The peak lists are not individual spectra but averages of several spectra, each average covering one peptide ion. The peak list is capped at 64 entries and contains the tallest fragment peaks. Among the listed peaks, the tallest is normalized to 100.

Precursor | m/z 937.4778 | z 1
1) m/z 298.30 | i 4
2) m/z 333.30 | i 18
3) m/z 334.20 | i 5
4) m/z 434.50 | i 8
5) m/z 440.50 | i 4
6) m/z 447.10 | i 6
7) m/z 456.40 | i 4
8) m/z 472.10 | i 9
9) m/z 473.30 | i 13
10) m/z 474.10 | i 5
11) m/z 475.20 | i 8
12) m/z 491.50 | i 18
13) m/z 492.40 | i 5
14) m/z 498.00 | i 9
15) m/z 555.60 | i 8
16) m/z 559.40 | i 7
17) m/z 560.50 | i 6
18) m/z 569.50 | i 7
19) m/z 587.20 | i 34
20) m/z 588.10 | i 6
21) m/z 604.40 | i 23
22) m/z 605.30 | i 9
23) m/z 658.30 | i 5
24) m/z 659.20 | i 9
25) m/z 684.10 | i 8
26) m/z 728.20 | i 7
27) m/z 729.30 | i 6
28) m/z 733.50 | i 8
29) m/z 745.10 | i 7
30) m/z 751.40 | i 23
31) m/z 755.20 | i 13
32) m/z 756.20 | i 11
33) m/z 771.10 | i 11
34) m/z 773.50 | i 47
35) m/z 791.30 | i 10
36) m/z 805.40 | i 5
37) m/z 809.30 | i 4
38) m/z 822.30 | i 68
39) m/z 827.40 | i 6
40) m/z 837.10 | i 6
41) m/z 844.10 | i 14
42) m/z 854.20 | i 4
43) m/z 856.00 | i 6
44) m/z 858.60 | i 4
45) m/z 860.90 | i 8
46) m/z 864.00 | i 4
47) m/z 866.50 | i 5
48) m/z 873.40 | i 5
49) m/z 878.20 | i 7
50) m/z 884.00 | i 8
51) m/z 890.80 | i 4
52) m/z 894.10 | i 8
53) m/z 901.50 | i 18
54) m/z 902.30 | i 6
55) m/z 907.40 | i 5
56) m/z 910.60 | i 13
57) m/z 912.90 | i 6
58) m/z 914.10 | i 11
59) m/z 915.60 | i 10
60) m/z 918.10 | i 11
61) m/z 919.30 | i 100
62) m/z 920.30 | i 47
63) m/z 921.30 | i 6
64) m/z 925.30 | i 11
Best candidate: DAFLGTWK (0.99)
Elemental formula: C45H64N10O12
Calculated mass: 936.4705 Da
Explained intensity: 44%
Bonds covered: 5 of 7
Order taken from the database: L4-T6
Ion assignments: [(333.30, "y2"), (604.40, "y5"), (751.40, "y6"), (822.30, "y7"), (791.30, "b7"), (473.30, "y4-H2O"), (587.20, "b6-H2O"), (773.50, "b7-H2O"), (919.30, "precursor-H2O"), (474.10, "y4-H2O M+1"), (588.10, "b6-H2O M+1")]

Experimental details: Derived from Homo sapiens. The fragments were produced by CID. Fragment masses are of low resolution, good to about 0.5 m/z.